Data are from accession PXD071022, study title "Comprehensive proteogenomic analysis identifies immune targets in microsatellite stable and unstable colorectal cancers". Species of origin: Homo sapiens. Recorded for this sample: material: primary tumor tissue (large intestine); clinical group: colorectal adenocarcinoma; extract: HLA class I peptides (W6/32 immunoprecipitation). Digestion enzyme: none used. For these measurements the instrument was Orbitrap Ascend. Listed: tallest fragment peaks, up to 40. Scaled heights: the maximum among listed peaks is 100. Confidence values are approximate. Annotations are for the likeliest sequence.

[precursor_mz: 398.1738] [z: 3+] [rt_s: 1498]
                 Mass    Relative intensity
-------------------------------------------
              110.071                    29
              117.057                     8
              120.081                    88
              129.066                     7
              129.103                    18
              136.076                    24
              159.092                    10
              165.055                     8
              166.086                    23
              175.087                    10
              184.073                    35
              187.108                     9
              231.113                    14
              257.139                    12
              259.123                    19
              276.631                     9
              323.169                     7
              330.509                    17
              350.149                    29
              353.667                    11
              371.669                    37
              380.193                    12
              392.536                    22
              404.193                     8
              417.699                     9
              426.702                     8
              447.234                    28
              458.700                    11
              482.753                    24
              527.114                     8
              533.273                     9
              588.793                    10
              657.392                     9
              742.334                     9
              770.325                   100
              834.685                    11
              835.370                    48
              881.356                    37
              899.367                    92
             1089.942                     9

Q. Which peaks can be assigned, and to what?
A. immonium H at 110.071, immonium F at 120.081, y1 at 166.086, b4(2+) at 276.631, b5(2+) at 350.149, a6 at 742.334, b6 at 770.325, b7-64 at 835.370, b7-18 at 881.356, b7 at 899.367

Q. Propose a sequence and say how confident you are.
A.
1. HEREM[Oxidation]AEQF (0.99)

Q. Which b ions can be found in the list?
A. b4, b5, b6 and b7.

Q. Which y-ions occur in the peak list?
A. y1.

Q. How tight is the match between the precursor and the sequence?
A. Theoretical m/z = 398.1732, thus error = +1.4 ppm.